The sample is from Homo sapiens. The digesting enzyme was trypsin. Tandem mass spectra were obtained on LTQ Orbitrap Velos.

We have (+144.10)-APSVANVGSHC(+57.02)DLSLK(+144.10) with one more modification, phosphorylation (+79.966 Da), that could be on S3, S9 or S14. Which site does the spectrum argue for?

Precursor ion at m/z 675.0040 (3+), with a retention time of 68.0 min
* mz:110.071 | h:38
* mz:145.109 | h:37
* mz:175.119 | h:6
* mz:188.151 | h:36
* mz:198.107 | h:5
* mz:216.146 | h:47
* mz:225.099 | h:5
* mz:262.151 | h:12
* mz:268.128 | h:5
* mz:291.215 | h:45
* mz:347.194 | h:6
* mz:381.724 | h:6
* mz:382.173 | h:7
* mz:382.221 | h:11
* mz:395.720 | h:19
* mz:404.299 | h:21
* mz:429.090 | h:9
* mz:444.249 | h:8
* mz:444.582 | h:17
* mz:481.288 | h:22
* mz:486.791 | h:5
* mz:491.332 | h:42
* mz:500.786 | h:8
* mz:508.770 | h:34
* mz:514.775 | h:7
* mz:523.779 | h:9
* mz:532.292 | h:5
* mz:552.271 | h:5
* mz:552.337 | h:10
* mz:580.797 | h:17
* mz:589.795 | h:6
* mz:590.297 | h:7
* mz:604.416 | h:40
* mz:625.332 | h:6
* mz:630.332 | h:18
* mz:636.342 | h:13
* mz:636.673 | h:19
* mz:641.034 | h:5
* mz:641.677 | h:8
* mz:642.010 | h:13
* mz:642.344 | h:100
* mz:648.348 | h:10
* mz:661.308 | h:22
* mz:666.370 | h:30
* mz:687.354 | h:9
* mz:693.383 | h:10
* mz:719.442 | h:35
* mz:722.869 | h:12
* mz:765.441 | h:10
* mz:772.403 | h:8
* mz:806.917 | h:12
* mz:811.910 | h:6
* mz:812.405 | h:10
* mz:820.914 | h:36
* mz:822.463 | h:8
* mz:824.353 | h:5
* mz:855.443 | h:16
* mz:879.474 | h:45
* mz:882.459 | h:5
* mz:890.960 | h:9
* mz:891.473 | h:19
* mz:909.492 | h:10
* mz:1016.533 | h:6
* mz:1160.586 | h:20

y9++ at 580.797, y10++ at 630.332 and y9 at 1160.586 can be explained by S3 but not by S9. When tested against y3 at 491.332, y4 at 604.416 and y6 at 879.474, the placement at S3 holds and the placement at S14 does not. It sits on S3: (+144.10)-APS(+79.97)VANVGSHC(+57.02)DLSLK(+144.10).

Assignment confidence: 0.99
Labelled peaks: y1 at 291.215 | y2 at 404.299 | y3 at 491.332 | y4 at 604.416 | y5 at 719.442 | y6 at 879.474 | y7 at 1016.533 | y7++ at 508.770 | y9 at 1160.586 | y9++ at 580.797 | y10++ at 630.332 | y11++ at 687.354 | y12++ at 722.869 | y13++ at 772.403 | b1 at 216.146 | y14-H3PO4++ at 806.917 | y15-H3PO4++ at 855.443 | b3-H3PO4 at 382.221 | b4-H3PO4 at 481.288 | b6-H3PO4 at 666.370 | b7-H3PO4 at 765.441 | b8-H3PO4 at 822.463 | b9-H3PO4 at 909.492 | b10-H3PO4++ at 523.779 | b12-H3PO4++ at 661.308 | a1 at 188.151 | p-H3PO4+++ at 642.344 | int. SH at 225.099 | imm(H) at 110.071 | cleaved tag at 145.109